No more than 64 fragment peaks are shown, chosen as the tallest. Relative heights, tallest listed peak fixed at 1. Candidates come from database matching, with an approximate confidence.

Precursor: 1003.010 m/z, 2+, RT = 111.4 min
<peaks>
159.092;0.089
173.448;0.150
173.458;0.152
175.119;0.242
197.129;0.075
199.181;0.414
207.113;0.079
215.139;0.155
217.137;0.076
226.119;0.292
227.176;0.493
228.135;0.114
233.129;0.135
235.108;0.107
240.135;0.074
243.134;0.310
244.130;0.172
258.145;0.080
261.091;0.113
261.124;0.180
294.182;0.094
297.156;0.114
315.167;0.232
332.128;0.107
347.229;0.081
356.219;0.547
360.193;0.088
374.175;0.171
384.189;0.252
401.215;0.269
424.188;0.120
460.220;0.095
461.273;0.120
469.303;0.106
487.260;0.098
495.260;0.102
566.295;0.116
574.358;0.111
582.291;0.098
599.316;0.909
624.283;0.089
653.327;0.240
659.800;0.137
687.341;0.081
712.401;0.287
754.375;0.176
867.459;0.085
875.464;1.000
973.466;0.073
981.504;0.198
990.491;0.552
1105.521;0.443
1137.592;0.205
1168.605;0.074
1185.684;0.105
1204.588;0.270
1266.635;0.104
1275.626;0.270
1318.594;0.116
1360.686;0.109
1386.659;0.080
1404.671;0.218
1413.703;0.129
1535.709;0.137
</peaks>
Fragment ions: 294.182 = y2, 566.295 = y5, 653.327 = y6, 754.375 = y7, 867.459 = y8, 981.504 = y9, 1137.592 = y11, 1266.635 = y12, 1413.703 = y13, 244.130 = b3, 315.167 = b4, 226.119 = b3-H2O, 297.156 = b4-H2O, 460.220 = b5-H2O
Call: GSVAYLFEGVNLTSGTNFK isolated at M+1 [probable, 90%]
Chemical formula: C91H138N22O29
Calculated monoisotopic mass: 2003.0000 Da
Intensity explained: 18%
Neutral mass: 2004.005 Da (M+1 peak)

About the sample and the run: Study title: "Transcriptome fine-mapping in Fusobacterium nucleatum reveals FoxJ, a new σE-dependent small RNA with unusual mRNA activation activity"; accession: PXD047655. Organism(s): Fusobacterium nucleatum subsp. nucleatum ATCC 23726. Experimental condition: strain: ATCC 23726; material: cells; genome: NZ_CP028109.1. Digestion: trypsin. Fragmentation by HCD; spectra measured on Orbitrap Fusion.